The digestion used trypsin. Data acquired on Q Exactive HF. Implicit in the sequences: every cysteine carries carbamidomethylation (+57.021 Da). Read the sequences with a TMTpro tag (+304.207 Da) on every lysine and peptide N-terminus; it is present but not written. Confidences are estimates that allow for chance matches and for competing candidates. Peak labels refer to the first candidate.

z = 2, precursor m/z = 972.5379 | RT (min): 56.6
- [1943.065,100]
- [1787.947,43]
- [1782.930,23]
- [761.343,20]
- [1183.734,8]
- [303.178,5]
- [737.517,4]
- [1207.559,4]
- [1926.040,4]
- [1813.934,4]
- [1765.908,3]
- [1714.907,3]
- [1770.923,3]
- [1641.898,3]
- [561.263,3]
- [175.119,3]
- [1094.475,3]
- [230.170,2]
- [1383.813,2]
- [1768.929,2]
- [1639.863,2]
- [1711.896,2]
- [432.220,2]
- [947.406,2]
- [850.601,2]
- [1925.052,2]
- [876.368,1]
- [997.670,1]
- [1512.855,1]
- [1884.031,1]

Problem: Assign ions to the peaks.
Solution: 175.119 = y1, 303.178 = y2, 432.220 = y3, 561.263 = y4, 761.343 = y6, 876.368 = y7, 947.406 = y8, 1094.475 = y9, 1207.559 = y10, 737.517 = b1, 850.601 = b2, 997.670 = b3, 1183.734 = b5, 1383.813 = b7, 1512.855 = b8, 1641.898 = b9

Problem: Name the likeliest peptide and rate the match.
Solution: {"KLFADAEEEQR": 0.99}

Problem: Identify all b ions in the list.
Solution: b1, b2, b3, b5, b7, b8 and b9.

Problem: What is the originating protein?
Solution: Vesicle-fusing ATPase (Nsf, Q9QUL6), residues 304 to 314.

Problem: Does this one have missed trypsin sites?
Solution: 1 missed, following K1.